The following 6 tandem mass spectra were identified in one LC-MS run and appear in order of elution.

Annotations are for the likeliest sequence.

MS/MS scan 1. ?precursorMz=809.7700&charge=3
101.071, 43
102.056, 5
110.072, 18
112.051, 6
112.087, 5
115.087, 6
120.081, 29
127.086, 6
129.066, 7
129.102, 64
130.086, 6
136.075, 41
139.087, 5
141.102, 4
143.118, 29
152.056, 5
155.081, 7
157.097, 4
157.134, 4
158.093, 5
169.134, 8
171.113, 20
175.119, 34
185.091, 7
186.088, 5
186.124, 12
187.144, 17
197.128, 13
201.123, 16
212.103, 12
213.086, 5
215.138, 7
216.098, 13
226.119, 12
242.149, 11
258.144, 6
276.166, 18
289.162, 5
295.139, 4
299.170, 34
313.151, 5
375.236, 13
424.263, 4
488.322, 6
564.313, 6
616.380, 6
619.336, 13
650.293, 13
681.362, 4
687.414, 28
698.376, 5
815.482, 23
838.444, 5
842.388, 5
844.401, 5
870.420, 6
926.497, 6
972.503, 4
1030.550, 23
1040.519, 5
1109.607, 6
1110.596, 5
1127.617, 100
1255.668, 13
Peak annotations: [(175.12, "y1 +R"), (276.17, "y2 +T"), (375.24, "y3 +V"), (488.32, "y4 +I"), (616.38, "y5 +Q"), (687.41, "y6 +A"), (815.48, "y7 +Q"), (1030.55, "y9 +SQ"), (1127.62, "y10 +P"), (564.31, "y10^2"), (1255.67, "y11 +Q"), (171.11, "b2 +GL"), (299.17, "b3 +Q"), (698.38, "b7"), (158.09, "y1-17"), (926.50, "y8-17"), (1109.61, "y10-18"), (1110.60, "y10-17"), (619.34, "y11-18^2"), (681.36, "b7-17"), (1040.52, "b11-18"), (143.12, "a2"), (157.10, "int. PS-28"), (185.09, "int. PS"), (186.09, "int. GQ"), (187.14, "int. TI-28"), (197.13, "int. TI-18"), (201.12, "int. VT"), (215.14, "int. TI"), (216.10, "int. SQ"), (226.12, "int. QP"), (242.15, "int. LQ"), (295.14, "int. QPS-18"), (313.15, "int. QPS"), (101.07, "Q immonium"), (112.09, "R-17 immonium")]
Hits:
1) GLQLGQTSTATIQPSQQAQIVTR via the M+1 peak - 85%
2) GLQLGQ(deam)TSTATIQPSQQAQIVTR - 5%
Modifications: none | Share of listed intensity explained: 65% | Source protein: TOX high mobility group box family member 4 (TOX4, O94842) | Residues: 399-421

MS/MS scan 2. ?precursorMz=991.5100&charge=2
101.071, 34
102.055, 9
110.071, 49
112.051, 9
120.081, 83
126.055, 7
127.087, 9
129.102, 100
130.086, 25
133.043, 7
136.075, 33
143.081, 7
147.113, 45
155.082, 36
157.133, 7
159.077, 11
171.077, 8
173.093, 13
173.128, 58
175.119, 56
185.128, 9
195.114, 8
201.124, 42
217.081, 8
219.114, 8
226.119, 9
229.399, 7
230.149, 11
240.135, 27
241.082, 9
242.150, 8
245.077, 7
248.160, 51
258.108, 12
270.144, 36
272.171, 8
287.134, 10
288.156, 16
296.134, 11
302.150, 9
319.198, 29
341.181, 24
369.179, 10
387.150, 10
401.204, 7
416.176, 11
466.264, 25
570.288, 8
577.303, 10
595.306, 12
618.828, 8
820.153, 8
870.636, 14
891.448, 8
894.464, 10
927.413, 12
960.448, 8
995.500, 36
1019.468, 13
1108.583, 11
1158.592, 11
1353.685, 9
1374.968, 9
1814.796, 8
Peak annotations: [(147.11, "y1 +K"), (248.16, "y2 +T"), (319.20, "y3 +A"), (466.26, "y4 +F"), (595.31, "y5 +E"), (894.46, "y8 +ALD"), (995.50, "y9 +T"), (1108.58, "y10 +I"), (201.12, "b2 +SL"), (288.16, "b3 +S"), (1158.59, "b11"), (129.10, "y1-18"), (130.09, "y1-17"), (230.15, "y2-18"), (577.30, "y5-18"), (270.14, "b3-18"), (341.18, "b4-18"), (173.13, "a2"), (155.08, "int. TA-18"), (157.13, "int. AL-28"), (159.08, "int. SA"), (173.09, "int. TA"), (185.13, "int. AL"), (217.08, "int. DE-28"), (219.11, "int. FA"), (245.08, "int. DE"), (258.11, "int. QE"), (287.13, "int. SAQ"), (387.15, "int. QEE"), (401.20, "int. TALD"), (416.18, "int. SAQE"), (101.07, "Q immonium"), (102.06, "E immonium"), (120.08, "F immonium")]
Hits:
1) SLSAQEEKITALDEFATK via the M+1 peak - 90%
Modifications: none | Share of listed intensity explained: 68% | Source protein: Spectrin alpha chain, non-erythrocytic 1 (SPTAN1, Q13813) | Residues: 515-532

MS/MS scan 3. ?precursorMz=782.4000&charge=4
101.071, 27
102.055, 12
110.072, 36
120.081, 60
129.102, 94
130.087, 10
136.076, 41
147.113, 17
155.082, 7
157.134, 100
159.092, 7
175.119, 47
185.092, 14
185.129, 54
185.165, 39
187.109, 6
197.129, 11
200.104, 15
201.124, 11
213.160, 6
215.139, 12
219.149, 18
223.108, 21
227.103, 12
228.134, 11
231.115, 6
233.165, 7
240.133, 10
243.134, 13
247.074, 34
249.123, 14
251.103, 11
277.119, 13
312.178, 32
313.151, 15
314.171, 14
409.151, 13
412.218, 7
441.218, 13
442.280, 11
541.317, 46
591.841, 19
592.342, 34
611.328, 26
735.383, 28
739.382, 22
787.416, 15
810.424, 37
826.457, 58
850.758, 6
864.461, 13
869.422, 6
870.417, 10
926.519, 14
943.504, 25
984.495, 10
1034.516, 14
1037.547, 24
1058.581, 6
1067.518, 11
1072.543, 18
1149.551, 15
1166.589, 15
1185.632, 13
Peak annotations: [(175.12, "y1 +R"), (312.18, "y2 +H"), (441.22, "y3 +E"), (611.33, "y5 +AV"), (739.38, "y6 +Q"), (810.42, "y7 +A"), (1037.55, "y9 +NL"), (1166.59, "y10 +E"), (185.13, "b2 +AL"), (314.17, "b3 +E"), (735.38, "b19^3"), (1149.55, "y10-17"), (1185.63, "b21-18^2"), (157.13, "a2"), (101.07, "Q immonium"), (102.06, "E immonium"), (110.07, "H immonium"), (120.08, "F immonium")]
Hits:
1) ALEFVQTESQKDLEITKENLAQAVEHR - 90%
Modifications: none | Precursor error: -9.1 ppm | Share of listed intensity explained: 41% | Source protein: Golgin subfamily B member 1 (GOLGB1, Q14789) | Residues: 2044-2070

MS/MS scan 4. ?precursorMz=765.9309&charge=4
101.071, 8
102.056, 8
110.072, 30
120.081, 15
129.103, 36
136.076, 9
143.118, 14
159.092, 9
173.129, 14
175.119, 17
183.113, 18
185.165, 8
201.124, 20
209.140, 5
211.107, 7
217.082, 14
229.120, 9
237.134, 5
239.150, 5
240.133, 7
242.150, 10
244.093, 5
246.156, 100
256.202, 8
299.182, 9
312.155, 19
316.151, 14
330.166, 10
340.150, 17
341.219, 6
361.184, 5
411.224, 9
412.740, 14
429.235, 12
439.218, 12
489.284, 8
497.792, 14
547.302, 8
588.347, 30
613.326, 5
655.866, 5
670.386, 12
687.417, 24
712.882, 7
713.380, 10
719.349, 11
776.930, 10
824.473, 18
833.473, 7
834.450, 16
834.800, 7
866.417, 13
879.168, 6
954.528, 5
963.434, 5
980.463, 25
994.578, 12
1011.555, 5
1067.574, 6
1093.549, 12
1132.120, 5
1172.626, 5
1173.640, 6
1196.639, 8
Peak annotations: [(175.12, "y1 +R"), (246.16, "y2 +A"), (361.18, "y3 +D"), (489.28, "y4 +K"), (588.35, "y5 +V"), (687.42, "y6 +V"), (824.47, "y7 +H"), (412.74, "y7^2"), (994.58, "y9 +GI"), (497.79, "y9^2"), (1196.64, "y11 +SD"), (712.88, "y13^2 +DL"), (776.93, "y14^2 +K"), (833.47, "y15^2 +L"), (954.53, "y17^2 +EI"), (1011.56, "y18^2 +N"), (1132.12, "y20^2 +LQ"), (201.12, "b2 +IS"), (330.17, "b3 +E"), (429.24, "b4 +V"), (670.39, "b6 +LQ"), (183.11, "b2-18"), (312.16, "b3-18"), (411.22, "b4-18"), (173.13, "a2"), (209.14, "int. HV-28"), (211.11, "int. EV-18"), (217.08, "int. SE"), (229.12, "int. EV"), (237.13, "int. HV"), (242.15, "int. LQ"), (244.09, "int. NE"), (316.15, "int. SEV"), (341.22, "int. VLQ"), (101.07, "Q immonium"), (102.06, "E immonium"), (110.07, "H immonium"), (713.38, "y13^2 isotope")]
Hits:
1) ISEVLQKLQNEILKDLSDGIHVVKDAR - 99%
Modifications: none | Precursor error: -1.1 ppm | Share of listed intensity explained: 66% | Source protein: Cytoskeleton-associated protein 4 (CKAP4, Q07065) | Residues: 200-226

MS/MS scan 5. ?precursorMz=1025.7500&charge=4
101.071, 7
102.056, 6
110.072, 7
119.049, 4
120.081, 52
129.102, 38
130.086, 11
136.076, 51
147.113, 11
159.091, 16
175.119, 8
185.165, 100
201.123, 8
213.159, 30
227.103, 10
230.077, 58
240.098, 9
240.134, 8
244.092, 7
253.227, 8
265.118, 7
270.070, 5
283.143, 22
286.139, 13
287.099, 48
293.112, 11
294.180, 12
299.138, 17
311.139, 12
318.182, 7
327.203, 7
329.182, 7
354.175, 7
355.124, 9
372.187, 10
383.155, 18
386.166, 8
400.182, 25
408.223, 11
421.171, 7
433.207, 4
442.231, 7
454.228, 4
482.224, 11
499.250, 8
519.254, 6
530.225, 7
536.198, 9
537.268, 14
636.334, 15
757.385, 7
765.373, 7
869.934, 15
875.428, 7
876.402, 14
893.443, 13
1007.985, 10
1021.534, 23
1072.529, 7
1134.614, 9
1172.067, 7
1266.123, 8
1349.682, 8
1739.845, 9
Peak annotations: [(147.11, "y1 +K"), (294.18, "y2 +F"), (408.22, "y3 +N"), (537.27, "y4 +E"), (636.33, "y5 +V"), (765.37, "y6 +E"), (893.44, "y7 +Q"), (1021.53, "y8 +K"), (1134.61, "y9 +I"), (869.93, "y14^2"), (1007.99, "y16^2 +FE"), (1172.07, "y19^2 +AEK"), (213.16, "b2 +VI"), (327.20, "b3 +N"), (442.23, "b4 +D"), (499.25, "b5 +G"), (129.10, "y1-18"), (130.09, "y1-17"), (519.25, "y4-18"), (875.43, "y7-18"), (876.40, "y7-17"), (482.22, "b5-17"), (185.17, "a2"), (227.10, "int. EP"), (230.08, "int. ND"), (244.09, "int. QD"), (265.12, "int. YE-28"), (283.14, "int. FY-28"), (286.14, "int. DGL"), (287.10, "int. NDG"), (293.11, "int. YE"), (311.14, "int. FY"), (318.18, "int. GLF"), (329.18, "int. AEK"), (400.18, "int. INDG"), (421.17, "int. YEQ"), (433.21, "int. DGLF"), (536.20, "int. YEQD"), (101.07, "Q immonium"), (102.06, "E immonium"), (120.08, "F immonium"), (136.08, "Y immonium"), (159.09, "W immonium")]
Hits:
1) VINDGLFYYEQDLWAEKFEPEYSQIKQEVENFK via the M+1 peak - 90%
Modifications: none | Share of listed intensity explained: 81% | Source protein: La-related protein 1 (LARP1, Q6PKG0) | Residues: 678-710

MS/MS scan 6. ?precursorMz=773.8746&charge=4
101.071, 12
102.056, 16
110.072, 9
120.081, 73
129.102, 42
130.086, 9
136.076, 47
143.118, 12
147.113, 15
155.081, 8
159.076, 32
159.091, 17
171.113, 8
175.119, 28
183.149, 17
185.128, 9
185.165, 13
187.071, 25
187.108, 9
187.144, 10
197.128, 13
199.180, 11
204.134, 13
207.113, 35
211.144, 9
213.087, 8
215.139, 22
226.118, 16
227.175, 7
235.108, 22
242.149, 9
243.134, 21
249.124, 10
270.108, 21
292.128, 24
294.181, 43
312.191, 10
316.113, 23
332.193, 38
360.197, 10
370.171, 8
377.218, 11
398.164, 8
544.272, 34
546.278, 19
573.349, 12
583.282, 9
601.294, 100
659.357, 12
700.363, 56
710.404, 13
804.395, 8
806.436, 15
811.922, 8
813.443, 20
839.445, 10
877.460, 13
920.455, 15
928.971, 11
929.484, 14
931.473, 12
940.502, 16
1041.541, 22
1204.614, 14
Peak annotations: [(175.12, "y1 +R"), (573.35, "y4 +WLV"), (710.40, "y5 +H"), (839.45, "y6 +E"), (940.50, "y7 +T"), (1041.54, "y8 +T"), (1204.61, "y9 +Y"), (187.07, "b2 +N(deam)A"), (316.11, "b3 +E"), (159.08, "a2"), (102.06, "E immonium"), (110.07, "H immonium"), (120.08, "F immonium"), (136.08, "Y immonium"), (159.09, "W immonium")]
Hits:
1) N(deam)AEIGNKDFELDVLEEAYTTEHWLVR - 90%
Modifications: deamidation on N1 | Precursor error: -2.6 ppm | Share of listed intensity explained: 29% | Source protein: Dolichyl-diphosphooligosaccharide--protein glycosyltransferase subunit STT3A (STT3A, P46977) | Residues: 665-690

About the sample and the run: Origin (species): Homo sapiens. Sample conditions: material: primary fibroblasts; treatment: untreated control; extract: nuclear protein fraction; method: LC-MS/MS Q Exactive, data-dependent, label-free. Protease: trypsin. Precursors were fragmented using HCD.